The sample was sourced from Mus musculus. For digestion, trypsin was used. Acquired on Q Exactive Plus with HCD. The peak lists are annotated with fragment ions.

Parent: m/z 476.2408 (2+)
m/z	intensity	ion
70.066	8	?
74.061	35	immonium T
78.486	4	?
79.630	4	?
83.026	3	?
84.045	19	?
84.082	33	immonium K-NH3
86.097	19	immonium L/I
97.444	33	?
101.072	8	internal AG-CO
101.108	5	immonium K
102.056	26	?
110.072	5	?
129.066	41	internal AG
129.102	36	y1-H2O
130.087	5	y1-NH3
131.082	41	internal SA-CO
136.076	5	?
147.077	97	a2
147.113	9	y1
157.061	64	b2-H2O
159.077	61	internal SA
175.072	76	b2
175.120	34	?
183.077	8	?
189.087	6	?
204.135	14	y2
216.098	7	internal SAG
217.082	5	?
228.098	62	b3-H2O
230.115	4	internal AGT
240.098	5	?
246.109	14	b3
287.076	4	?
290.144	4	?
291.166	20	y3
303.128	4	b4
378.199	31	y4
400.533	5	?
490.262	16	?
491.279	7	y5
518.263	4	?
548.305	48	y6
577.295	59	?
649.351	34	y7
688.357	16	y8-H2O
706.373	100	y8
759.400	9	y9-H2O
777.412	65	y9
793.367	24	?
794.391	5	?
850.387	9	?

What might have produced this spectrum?
SSAGTGLSSGK
Assignment confidence: 0.99
Could also be: n/a

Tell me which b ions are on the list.
b2, b3 and b4.

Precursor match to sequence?
Theory gives m/z 476.2407; the error is then +0.2 ppm.

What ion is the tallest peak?
At m/z 706.373: y8, corresponding to the last 8 residues (GTGLSSGK), charge 1+.